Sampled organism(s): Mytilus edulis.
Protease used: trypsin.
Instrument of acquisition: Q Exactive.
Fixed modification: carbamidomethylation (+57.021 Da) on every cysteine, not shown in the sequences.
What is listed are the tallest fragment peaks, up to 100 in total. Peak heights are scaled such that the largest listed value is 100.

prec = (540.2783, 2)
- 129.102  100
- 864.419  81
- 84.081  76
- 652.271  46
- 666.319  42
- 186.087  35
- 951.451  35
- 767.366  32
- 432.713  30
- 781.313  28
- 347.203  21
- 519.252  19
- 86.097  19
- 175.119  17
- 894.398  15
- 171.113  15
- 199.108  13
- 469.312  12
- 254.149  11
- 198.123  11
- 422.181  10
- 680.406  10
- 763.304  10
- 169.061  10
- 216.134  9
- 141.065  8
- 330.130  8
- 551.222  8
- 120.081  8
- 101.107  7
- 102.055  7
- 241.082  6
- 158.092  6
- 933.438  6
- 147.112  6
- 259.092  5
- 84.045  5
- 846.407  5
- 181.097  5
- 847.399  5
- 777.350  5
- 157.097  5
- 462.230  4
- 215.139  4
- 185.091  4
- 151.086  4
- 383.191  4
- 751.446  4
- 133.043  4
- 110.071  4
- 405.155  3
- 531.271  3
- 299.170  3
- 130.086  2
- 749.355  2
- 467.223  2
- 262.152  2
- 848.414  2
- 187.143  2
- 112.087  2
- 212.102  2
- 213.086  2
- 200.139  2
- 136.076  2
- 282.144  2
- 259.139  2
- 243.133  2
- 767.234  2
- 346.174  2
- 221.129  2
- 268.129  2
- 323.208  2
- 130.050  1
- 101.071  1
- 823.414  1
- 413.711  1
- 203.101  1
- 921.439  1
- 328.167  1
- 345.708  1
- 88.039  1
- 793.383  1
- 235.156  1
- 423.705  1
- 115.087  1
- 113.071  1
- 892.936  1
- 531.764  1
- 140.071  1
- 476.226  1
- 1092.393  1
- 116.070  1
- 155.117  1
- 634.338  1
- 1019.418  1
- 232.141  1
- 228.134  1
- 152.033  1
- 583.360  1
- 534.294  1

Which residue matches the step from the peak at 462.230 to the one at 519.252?
The spacing of 57.022 matches glycine (G), whose residue mass is 57.021.

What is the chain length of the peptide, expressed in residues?
Residue count: 10.

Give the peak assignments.
m/z 175.119: y1 +R
m/z 347.203: y3 +AT
m/z 462.230: y4 +D
m/z 519.252: y5 +G
m/z 666.319: y6 +F
m/z 767.366: y7 +T
m/z 864.419: y8 +P
m/z 432.713: y8(2+)
m/z 951.451: y9 +S
m/z 476.226: y9(2+)
m/z 216.134: b2 +KS
m/z 158.092: y1-NH3
m/z 259.139: y2-NH3
m/z 749.355: y7-H2O
m/z 846.407: y8-H2O
m/z 847.399: y8-NH3
m/z 423.705: y8-H2O(2+)
m/z 933.438: y9-H2O
m/z 467.223: y9-H2O(2+)
m/z 198.123: b2-H2O
m/z 199.108: b2-NH3
m/z 101.107: a1
m/z 531.271: precursor-H2O(2+)
m/z 531.764: precursor-NH3(2+)
m/z 328.167: int(PTF-H2O)
m/z 346.174: int(PTF)
m/z 84.081: imm K-NH3
m/z 88.039: imm D
m/z 112.087: imm R-NH3
m/z 120.081: imm F

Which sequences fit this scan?
KSPTFGDATR [99%]

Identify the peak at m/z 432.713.
m/z 432.713, ion y8(2+), the last 8 residues (PTFGDATR), charge 2+.